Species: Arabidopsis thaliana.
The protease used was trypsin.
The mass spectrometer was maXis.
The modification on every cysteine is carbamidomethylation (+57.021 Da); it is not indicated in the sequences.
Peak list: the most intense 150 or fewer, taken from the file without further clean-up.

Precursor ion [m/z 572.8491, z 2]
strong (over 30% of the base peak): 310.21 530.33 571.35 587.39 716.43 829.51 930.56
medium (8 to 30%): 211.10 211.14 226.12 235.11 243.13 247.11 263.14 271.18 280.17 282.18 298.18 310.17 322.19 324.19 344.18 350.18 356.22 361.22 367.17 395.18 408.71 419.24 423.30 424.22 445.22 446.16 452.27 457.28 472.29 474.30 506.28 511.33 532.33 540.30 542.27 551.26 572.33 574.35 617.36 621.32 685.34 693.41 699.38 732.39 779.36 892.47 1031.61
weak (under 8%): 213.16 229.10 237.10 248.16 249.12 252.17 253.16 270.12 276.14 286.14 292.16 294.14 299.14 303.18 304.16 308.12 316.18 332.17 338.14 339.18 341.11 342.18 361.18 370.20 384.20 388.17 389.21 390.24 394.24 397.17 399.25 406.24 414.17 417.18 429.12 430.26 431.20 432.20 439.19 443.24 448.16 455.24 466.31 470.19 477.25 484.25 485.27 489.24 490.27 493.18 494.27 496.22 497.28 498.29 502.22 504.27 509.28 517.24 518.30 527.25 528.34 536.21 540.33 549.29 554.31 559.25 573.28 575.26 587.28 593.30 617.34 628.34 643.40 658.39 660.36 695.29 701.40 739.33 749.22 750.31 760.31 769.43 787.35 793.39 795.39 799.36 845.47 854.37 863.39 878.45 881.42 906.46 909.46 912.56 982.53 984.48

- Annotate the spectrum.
  b3-H2O: 298.18
b3: 316.18
internal TLE: 344.18
internal LEI: 356.22
y3: 361.22
y4-NH3: 457.28
y4: 474.30
b5-H2O: 540.30
y5: 587.39
y6: 716.43
y7: 829.51
y8-H2O: 912.56
y8: 930.56
y9: 1031.61

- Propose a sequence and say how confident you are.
  ITTLEILSVR, probability 99%

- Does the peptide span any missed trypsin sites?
  No site was missed.